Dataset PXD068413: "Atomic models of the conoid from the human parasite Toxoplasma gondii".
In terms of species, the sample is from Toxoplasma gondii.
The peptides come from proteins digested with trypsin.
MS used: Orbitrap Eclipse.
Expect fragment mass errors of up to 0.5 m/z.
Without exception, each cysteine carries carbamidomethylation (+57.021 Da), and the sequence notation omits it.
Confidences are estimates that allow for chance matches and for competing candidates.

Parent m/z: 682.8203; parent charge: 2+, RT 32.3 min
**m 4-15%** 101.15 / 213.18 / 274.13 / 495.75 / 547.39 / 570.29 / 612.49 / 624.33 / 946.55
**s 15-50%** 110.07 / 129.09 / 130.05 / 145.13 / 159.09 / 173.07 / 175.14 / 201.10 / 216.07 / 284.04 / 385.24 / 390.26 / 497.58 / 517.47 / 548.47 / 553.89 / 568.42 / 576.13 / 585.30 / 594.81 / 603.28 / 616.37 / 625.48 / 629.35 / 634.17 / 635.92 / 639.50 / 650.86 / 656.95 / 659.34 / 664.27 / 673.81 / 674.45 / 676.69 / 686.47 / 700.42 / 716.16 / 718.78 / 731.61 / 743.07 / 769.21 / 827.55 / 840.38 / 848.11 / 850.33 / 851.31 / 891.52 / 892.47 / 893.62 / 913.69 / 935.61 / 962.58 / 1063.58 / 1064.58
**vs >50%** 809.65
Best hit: TAETAWEGESVGK
Estimated confidence: very strong, 99%
Next best: none in contention
Modifications: none; Matched intensity: 27%; Cleavages seen: 6 of 12; From protein: Uncharacterized protein (TGME49_272155, S8GJ81); Protein positions: 1079-1091; Organism: Toxoplasma gondii; Order not shown by the fragments: T1-A2, W6-E7, G8-E9, S10-K13
Peaks accounted for:
m/z 390.26: y4
m/z 576.13: y6
m/z 891.52: y8
m/z 962.58: y9
m/z 1063.58: y10
m/z 173.07: b2
m/z 129.09: y1-H2O
m/z 284.04: b3-H2O
m/z 385.24: b4-H2O
m/z 145.13: a2
m/z 274.13: a3
m/z 673.81: parent-H2O++
m/z 159.09: W immonium
m/z 1064.58: y10 13C